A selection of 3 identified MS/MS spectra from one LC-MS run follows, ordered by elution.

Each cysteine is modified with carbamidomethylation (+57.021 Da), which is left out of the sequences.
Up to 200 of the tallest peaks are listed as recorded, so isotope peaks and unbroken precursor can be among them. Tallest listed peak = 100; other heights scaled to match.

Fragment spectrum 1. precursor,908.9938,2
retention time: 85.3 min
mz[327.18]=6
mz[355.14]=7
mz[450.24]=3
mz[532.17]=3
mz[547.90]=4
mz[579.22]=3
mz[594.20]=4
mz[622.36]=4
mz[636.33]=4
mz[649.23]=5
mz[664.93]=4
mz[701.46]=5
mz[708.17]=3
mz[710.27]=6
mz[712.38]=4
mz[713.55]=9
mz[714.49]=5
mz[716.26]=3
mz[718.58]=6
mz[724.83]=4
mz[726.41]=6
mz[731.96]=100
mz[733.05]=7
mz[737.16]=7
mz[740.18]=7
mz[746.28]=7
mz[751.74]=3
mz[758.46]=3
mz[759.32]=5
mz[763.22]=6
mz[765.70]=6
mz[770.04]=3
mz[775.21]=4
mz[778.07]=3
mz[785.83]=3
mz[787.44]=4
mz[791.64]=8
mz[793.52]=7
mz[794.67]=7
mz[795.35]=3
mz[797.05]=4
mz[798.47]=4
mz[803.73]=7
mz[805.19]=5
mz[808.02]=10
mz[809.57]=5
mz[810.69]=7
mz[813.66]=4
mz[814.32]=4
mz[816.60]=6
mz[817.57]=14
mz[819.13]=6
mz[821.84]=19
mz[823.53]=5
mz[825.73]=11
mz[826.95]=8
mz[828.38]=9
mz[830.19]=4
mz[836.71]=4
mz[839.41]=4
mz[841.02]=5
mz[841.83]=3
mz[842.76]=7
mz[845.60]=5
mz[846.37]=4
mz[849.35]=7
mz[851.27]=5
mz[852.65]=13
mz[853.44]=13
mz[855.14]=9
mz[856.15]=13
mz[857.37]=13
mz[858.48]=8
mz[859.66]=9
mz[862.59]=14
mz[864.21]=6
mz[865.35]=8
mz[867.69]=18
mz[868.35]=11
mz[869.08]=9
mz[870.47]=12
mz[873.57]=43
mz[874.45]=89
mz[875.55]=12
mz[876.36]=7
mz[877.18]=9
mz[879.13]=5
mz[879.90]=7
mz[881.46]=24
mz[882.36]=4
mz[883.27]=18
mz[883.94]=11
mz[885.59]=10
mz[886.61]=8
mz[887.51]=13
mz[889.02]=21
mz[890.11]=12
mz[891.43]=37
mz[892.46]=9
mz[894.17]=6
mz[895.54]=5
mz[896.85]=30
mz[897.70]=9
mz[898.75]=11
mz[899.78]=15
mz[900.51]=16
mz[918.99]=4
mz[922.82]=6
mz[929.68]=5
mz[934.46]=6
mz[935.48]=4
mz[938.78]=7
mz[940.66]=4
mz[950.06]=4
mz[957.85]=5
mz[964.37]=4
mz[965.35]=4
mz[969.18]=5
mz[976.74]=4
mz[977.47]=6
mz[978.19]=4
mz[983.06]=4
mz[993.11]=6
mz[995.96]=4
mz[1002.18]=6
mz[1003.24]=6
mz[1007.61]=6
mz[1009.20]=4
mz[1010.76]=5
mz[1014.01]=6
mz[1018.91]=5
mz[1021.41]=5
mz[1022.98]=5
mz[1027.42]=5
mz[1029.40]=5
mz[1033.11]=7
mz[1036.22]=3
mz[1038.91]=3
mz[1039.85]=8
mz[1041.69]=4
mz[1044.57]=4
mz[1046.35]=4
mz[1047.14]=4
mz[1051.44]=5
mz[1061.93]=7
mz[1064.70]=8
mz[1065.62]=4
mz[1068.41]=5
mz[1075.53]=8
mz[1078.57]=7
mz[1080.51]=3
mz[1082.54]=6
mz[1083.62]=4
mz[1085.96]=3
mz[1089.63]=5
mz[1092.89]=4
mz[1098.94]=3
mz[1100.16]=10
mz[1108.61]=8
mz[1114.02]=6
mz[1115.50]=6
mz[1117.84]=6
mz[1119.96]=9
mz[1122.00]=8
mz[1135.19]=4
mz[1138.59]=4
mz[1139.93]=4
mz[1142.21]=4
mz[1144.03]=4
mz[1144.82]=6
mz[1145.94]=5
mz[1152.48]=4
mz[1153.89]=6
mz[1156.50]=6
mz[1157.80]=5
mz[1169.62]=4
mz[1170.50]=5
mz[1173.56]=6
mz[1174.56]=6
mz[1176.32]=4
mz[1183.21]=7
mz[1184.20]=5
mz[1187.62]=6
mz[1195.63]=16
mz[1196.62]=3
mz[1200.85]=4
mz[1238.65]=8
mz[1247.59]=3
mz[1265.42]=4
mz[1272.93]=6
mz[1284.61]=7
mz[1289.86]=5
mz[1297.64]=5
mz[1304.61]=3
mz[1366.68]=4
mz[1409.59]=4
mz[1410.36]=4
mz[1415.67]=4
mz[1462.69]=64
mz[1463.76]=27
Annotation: 450.24 [y4], 579.22 [y5 +E], 934.46 [y8 +LLE], 1108.61 [y10 +SS], 1195.63 [y11 +S], 1462.69 [y14 +PGI], 731.96 [y14++], 852.65 [y17++ +AGI], 355.14 [b4], 622.36 [b7 +PGI], 1238.65 [b13], 935.48 [y8 13C], 1196.62 [y11 13C], 1463.76 [y14 13C]
Ranked matches: {"LAGIPGISSSLLEEFGAR": "90%"}
Elemental formula: C81H133N21O26
Calculated monoisotopic mass: 1815.9731 Da

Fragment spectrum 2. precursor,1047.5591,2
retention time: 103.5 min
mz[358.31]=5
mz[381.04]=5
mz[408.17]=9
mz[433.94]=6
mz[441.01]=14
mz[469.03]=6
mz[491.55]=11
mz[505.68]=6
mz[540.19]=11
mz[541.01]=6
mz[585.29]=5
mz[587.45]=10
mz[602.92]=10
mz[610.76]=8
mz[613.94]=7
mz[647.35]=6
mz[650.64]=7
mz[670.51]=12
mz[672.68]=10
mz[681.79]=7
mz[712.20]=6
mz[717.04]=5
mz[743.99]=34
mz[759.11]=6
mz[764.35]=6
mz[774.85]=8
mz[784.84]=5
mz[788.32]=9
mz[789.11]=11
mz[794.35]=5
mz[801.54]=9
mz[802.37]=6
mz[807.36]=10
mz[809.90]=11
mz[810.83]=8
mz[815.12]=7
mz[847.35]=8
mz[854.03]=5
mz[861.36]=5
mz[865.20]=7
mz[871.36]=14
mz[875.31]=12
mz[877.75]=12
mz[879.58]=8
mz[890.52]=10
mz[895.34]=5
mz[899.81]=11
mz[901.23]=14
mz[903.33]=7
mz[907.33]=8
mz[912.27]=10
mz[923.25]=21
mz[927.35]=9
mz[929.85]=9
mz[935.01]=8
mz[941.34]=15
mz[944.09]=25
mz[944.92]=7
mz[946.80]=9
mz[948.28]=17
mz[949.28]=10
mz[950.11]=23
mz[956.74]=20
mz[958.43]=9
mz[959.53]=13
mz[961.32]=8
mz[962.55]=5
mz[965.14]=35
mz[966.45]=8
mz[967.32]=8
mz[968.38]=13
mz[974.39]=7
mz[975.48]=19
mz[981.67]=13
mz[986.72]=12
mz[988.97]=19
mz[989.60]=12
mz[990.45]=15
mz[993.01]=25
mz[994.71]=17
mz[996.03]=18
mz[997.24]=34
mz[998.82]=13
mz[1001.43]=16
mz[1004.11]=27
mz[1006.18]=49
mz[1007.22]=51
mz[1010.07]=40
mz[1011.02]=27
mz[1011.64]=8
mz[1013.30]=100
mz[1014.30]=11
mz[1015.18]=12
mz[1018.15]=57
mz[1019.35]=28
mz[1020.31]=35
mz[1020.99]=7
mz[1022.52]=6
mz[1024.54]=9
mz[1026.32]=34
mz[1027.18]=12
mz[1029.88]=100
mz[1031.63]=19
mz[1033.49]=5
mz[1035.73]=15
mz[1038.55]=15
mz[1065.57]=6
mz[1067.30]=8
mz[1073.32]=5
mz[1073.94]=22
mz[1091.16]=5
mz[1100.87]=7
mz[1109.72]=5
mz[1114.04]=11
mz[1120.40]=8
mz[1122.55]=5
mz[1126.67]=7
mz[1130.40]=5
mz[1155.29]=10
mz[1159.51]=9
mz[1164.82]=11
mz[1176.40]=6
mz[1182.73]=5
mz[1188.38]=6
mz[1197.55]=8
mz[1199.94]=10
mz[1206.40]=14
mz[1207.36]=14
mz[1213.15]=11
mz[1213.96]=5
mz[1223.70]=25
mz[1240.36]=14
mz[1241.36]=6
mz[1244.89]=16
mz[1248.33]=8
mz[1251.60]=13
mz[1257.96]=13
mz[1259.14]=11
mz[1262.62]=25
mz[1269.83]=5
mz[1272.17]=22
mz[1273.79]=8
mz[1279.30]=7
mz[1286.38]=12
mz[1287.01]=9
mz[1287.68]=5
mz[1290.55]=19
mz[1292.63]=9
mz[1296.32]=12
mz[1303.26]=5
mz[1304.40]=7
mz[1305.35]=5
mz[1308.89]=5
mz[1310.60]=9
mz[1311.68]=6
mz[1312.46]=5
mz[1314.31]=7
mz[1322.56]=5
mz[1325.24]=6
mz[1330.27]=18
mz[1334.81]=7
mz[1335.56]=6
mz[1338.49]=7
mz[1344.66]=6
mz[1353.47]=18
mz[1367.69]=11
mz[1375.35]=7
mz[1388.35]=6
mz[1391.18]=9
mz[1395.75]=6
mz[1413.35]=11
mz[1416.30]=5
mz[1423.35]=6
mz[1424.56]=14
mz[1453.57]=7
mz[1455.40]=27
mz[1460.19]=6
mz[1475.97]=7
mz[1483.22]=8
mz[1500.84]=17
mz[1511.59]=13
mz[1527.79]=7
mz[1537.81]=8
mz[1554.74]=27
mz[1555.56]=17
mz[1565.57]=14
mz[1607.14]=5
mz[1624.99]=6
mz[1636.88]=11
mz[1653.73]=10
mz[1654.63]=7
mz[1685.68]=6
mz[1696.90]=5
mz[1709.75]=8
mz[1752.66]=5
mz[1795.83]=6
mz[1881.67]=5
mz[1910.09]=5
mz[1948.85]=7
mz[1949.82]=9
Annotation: 441.01 [y3 +FFK], 540.19 [y4 +V], 981.67 [y8], 1223.70 [y10 +EL], 1310.60 [y11 +S], 1424.56 [y12 +N], 1511.59 [y13 +S], 670.51 [b6], 871.36 [b8 +NS], 1554.74 [b14], 1653.73 [b15 +V], 1292.63 [y11-H2O], 1537.81 [b14-NH3], 1636.88 [b15-NH3], 1038.55 [p-H2O++], 1311.68 [y11 13C], 1555.56 [b14 13C], 1654.63 [b15 13C]
Ranked matches: {"DLLQLSNSELQDVVVFFK": "90%"}
Elemental formula: C96H152N22O30
Calculated monoisotopic mass: 2093.1045 Da

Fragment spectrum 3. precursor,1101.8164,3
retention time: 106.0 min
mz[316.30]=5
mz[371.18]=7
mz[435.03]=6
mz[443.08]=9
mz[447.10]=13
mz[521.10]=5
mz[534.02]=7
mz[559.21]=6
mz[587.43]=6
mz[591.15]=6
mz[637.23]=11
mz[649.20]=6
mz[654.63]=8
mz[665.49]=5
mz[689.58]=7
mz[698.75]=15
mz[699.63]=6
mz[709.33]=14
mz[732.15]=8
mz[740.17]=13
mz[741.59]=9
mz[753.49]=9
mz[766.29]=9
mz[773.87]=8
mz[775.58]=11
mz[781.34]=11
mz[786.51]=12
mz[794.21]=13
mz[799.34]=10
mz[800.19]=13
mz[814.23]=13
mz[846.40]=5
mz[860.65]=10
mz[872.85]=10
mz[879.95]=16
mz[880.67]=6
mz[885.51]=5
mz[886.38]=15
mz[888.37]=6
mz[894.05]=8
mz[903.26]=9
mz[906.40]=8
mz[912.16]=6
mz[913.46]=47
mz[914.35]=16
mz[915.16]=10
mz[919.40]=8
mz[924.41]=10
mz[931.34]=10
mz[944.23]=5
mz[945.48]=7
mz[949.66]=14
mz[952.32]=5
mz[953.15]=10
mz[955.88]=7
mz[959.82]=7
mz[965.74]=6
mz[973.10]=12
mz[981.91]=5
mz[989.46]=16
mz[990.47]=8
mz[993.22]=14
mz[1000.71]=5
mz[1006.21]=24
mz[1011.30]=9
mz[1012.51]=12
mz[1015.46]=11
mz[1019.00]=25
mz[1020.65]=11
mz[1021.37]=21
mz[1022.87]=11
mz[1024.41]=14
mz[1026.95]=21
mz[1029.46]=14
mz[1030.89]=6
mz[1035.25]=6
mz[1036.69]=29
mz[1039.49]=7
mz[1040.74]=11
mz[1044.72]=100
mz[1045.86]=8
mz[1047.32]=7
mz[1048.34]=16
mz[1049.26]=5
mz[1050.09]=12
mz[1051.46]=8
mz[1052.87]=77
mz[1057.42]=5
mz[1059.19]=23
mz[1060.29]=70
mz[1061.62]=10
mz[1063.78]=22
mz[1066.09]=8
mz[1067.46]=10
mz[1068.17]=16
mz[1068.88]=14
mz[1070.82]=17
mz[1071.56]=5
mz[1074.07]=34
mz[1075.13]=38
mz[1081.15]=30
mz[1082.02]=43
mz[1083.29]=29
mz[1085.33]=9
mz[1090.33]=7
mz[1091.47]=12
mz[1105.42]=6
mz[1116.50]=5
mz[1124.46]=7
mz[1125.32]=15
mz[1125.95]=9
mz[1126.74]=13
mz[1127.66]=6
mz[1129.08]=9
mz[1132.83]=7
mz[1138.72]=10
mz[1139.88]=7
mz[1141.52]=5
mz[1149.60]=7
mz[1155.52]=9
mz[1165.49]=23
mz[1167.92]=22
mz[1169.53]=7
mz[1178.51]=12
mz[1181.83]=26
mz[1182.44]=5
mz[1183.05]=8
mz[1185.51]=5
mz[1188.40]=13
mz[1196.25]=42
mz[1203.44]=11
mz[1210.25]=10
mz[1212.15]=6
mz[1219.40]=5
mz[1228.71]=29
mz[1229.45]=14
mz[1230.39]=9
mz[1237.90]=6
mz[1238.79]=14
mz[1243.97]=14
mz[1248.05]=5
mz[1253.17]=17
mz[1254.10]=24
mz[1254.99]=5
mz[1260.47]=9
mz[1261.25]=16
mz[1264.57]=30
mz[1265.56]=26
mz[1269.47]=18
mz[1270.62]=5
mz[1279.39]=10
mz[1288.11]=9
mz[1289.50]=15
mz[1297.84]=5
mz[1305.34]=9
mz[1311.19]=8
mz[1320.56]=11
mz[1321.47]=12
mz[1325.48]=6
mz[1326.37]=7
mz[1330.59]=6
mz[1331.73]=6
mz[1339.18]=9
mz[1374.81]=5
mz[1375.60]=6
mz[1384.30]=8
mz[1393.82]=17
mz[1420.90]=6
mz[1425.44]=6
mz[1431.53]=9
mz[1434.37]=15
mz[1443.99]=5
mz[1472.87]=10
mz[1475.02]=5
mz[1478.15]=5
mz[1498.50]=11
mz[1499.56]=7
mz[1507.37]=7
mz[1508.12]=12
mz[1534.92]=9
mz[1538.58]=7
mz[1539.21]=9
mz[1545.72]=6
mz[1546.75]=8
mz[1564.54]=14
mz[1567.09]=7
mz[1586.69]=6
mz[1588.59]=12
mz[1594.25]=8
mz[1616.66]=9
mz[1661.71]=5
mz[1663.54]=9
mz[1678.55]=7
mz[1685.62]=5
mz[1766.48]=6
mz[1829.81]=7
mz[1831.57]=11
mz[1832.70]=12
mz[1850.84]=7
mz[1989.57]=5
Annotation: 665.49 [y5], 766.29 [y6 +T], 913.46 [y7 +F], 1141.52 [y9 +DI], 1228.71 [y10 +S], 1375.60 [y11 +F], 1472.87 [y12 +P], 794.21 [y13++ +N], 1829.81 [y16 +AGD], 1075.13 [y19++ +GDF], 1253.17 [y23++], 1431.53 [y27++], 799.34 [b10], 1155.52 [b14], 1545.72 [b18], 1082.02 [b24++], 1196.25 [b26++ +DI], 1434.37 [b30++], 914.35 [y7 13C]
Ranked matches: {"LASGGGPDGSPDSGGDFAGDNPFSDIFTDIFDR": "90%"}
Elemental formula: C143H203N37O54
Calculated monoisotopic mass: 3302.4276 Da

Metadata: The protease used was trypsin. Fragmentation was carried out by CID. MS2 resolution: low (0.5 m/z tolerance).